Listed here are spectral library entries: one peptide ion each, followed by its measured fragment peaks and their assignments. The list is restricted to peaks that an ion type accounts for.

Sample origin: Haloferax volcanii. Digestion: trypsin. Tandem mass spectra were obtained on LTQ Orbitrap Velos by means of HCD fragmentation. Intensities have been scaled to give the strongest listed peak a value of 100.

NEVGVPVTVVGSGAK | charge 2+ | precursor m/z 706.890
BEGIN PEAKS
102.055(9) <imm E>
129.102(8) <y1-H2O>
130.086(4) <y1-NH3>
169.134(18) <internal VP-CO>
197.128(18) <internal VP>
201.123(7) <y2-NH3>
216.098(59) <a2>
226.082(24) <b2-H2O>
244.093(100) <b2>
275.173(9) <y3>
280.165(23) <internal PVT-H2O>
298.177(35) <internal PVT>
325.148(7) <b3-H2O>
326.138(11) <b3-NH3>
343.162(31) <b3>
353.221(4) <internal VGVP>
362.203(14) <y4>
372.189(6) <a4>
382.170(7) <b4-H2O>
383.155(9) <b4-NH3>
397.244(24) <internal VPVT>
400.183(36) <b4>
419.225(50) <y5>
496.317(11) <internal PVTVV>
518.294(32) <y6>
617.361(16) <y7>
718.409(35) <y8>
817.477(6) <y9>
914.531(88) <y10>
1070.621(12) <y12>
END PEAKS
Confidence: 0.99